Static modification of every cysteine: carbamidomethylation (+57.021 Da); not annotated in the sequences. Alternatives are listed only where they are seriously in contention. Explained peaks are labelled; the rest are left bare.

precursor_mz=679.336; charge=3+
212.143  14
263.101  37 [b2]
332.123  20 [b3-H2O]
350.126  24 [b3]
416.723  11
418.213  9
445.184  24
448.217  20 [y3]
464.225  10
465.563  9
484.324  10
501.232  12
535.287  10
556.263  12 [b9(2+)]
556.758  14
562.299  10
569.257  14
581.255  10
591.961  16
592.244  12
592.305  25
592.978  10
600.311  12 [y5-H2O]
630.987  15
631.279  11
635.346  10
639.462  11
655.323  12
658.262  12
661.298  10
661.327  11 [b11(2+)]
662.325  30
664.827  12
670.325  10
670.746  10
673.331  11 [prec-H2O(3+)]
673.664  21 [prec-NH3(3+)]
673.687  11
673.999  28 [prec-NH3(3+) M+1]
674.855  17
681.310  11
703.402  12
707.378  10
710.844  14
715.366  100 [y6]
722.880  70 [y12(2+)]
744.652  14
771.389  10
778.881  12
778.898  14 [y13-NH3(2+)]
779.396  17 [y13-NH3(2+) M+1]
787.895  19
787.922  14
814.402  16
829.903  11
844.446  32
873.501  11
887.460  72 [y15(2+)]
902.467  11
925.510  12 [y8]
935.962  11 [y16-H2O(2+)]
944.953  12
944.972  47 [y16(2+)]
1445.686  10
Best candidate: FDSLEPHREPLPGIWDK
Reliability: 90%
PTMs: none
Molecular formula: C94H138N24O27
Calculated monoisotopic mass: 2035.0163 Da
Bond coverage: 7 of 16
Peptide ends: one end was not made by the enzyme
Residues the ladder does not order: L4-E5, P6-E9, P10-L11, P12-I14, W15-K17

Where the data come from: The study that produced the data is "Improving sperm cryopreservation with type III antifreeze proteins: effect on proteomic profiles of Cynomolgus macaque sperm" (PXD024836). Protease used: trypsin. MS instrument: timsTOF Pro.